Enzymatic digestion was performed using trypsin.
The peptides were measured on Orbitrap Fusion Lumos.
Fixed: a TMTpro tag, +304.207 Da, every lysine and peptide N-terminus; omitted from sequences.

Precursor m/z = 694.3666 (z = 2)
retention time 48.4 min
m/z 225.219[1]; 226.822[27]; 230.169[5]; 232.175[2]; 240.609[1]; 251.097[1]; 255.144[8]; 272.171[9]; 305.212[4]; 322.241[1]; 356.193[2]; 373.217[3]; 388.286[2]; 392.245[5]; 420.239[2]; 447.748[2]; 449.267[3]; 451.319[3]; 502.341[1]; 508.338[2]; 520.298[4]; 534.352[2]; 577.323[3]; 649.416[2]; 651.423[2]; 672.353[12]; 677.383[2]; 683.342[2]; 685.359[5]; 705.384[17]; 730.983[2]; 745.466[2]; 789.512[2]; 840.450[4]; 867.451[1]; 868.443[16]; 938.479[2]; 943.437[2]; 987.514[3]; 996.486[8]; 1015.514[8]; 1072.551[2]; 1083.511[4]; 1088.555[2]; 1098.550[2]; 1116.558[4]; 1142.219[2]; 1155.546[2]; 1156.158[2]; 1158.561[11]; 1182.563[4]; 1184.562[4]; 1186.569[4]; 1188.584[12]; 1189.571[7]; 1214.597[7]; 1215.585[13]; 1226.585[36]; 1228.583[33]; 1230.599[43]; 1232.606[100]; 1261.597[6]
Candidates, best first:
- SGAGQYFTPR (0.99)
Modifications: only the fixed ones; Intensity explained: 23%; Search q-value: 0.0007; Order taken from the database: P9-R10
Annotation: y2 at 272.171, y3 at 373.217, y5 at 683.342, y9 at 996.486, b1 at 392.245, b2 at 449.267, b3 at 520.298, b4 at 577.323, b5 at 705.384, b6 at 868.443, b7 at 1015.514, b8 at 1116.558, y2-17 at 255.144, y3-17 at 356.193, b8-18 at 1098.550, a5 at 677.383, a6 at 840.450, a7 at 987.514, precursor-18(2+) at 685.359, intact tag at 305.212